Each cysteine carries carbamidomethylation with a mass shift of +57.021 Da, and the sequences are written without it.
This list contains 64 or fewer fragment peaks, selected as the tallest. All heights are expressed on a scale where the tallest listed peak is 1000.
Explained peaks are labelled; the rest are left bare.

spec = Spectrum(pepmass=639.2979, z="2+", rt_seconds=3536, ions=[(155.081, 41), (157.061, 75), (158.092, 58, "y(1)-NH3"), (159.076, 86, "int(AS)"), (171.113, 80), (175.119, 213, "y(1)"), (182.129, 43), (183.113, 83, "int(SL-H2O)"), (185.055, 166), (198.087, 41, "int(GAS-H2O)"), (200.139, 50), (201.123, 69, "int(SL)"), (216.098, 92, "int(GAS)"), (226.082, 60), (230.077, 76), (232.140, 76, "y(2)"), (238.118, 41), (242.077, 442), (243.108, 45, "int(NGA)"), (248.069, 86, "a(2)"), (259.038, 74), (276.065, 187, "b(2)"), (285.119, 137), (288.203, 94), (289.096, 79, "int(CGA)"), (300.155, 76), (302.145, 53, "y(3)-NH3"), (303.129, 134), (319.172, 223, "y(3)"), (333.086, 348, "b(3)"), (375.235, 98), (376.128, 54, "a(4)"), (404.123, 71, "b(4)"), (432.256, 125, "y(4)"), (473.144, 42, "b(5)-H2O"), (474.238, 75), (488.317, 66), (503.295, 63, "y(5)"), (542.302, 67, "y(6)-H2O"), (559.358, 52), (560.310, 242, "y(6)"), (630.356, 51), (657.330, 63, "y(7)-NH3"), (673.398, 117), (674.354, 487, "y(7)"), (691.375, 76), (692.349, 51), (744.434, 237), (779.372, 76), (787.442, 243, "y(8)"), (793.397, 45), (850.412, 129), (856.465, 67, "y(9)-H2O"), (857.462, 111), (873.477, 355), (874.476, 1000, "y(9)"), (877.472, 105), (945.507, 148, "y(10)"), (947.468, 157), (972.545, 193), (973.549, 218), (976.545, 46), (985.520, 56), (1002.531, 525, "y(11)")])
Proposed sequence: DCGASLNGAISGR (almost certain, 99%)
PTMs: only the fixed ones
Calculated monoisotopic mass: 1276.5830 Da
Precursor error: -1.4 ppm
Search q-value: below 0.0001
Protein: 1-(5-phosphoribosyl)-5-[(5-phosphoribosylamino)methylideneamino] imidazole-4-carboxamide isomerase 1 (hisA1, Q5LU97)
Protein positions: 210-222
Neutral mass: 1276.581 Da
Order not fixed by the main ion series: D1-C2

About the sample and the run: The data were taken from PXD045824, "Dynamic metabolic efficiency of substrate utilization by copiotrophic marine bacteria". The study covers Alteromonas macleodii and Ruegeria pomeroyi DSS-3. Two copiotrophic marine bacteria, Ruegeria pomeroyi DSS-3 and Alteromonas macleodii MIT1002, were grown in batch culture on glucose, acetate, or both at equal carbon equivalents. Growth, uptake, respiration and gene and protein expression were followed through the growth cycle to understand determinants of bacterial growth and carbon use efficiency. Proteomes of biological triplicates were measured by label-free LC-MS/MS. Sample details: strain: DSS-3; material: cells; medium: acetate. The peptides result from digestion with trypsin. Analysis was carried out on Orbitrap Fusion.